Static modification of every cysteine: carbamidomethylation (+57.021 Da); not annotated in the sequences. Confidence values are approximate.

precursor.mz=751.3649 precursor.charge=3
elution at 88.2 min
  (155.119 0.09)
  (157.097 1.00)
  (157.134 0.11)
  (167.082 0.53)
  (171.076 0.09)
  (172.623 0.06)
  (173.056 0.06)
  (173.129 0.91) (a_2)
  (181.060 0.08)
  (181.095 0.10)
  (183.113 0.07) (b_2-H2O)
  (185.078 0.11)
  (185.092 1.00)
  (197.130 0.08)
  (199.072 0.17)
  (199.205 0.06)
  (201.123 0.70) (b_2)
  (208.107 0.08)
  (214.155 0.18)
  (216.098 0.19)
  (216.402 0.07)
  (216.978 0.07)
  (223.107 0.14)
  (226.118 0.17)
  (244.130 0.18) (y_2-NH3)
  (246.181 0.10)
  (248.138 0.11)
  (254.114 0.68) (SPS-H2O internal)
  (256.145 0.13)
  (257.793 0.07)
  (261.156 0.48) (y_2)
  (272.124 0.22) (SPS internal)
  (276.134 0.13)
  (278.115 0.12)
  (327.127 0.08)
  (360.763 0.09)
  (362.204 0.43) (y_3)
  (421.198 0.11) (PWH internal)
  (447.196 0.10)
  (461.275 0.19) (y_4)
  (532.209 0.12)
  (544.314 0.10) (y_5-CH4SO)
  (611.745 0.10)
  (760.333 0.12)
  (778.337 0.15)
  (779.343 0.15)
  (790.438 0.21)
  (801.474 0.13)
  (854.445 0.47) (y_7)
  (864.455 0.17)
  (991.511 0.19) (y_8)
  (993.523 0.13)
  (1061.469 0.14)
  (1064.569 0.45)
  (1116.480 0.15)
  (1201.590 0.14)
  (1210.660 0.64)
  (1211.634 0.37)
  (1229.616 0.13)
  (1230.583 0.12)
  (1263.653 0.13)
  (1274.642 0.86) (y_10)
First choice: LSPSSYNTQPWHFVM(ox)VTNK (90%)
Modifications: oxidation on M15 | Elemental formula: C102H150N26O30S | Error: -0.1 ppm | Backbone bonds with an ion: 7 of 18 | Protein match: Oxygen-insensitive NADPH nitroreductase (rdxA, Q9ZKP7) | Protein positions: 42-60 | Taxon: Helicobacter pylori | Measured neutral mass: 2251.073 Da | Order not fixed by the main ion series: L1-S2, P3-Q9, P10-W11, F13-M15, N18-K19

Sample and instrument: Experimental condition: organism: Helicobacter pylori. Enzyme: trypsin.